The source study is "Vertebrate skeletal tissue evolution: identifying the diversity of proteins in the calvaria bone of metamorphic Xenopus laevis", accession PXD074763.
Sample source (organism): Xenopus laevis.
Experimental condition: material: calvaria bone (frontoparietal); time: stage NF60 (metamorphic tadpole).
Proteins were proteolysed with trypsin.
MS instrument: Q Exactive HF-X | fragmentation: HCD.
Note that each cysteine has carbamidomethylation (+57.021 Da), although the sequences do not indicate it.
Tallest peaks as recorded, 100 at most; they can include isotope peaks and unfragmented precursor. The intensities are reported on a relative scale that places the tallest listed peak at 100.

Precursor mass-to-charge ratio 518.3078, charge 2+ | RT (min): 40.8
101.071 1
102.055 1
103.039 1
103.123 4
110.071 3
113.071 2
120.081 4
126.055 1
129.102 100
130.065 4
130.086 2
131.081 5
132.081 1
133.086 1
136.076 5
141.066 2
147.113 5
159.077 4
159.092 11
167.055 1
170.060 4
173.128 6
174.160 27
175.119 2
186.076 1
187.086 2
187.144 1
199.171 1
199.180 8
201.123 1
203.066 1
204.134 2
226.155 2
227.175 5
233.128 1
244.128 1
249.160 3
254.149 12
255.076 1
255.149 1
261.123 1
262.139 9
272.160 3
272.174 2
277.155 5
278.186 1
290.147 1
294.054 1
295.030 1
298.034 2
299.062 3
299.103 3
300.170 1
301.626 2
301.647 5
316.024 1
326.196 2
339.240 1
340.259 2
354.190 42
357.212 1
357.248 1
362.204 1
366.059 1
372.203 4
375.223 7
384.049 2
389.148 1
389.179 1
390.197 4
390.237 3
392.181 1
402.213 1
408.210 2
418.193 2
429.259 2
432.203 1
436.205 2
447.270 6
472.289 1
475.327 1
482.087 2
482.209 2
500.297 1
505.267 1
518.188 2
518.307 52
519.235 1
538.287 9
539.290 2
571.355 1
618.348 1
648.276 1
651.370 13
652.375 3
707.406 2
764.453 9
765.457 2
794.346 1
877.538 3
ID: GTLILYLDK - confident
Molecular formula: C49H82N10O14
Theoretical neutral mass: 1034.6012 Da
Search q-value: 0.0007
Observed mass: 1034.601 Da
Residues the ladder does not order: G1-T2
Fragment assignments: 147.113: y1, 262.139: y2, 375.223: y3, 538.287: y4, 651.370: y5, 764.453: y6, 877.538: y7, 159.077: b2, 272.160: b3, 129.102: y1-18, 130.086: y1-17, 244.128: y2-18, 357.212: y3-18, 141.066: b2-18, 254.149: b3-18, 131.081: a2, 518.307: prec^2, 340.259: int. LIL, 390.237: int. ILY, 392.181: int. YLD, 505.267: int. LYLD, 136.076: imm. Y, 539.290: y4 iso1, 652.375: y5 iso1, 765.457: y6 iso1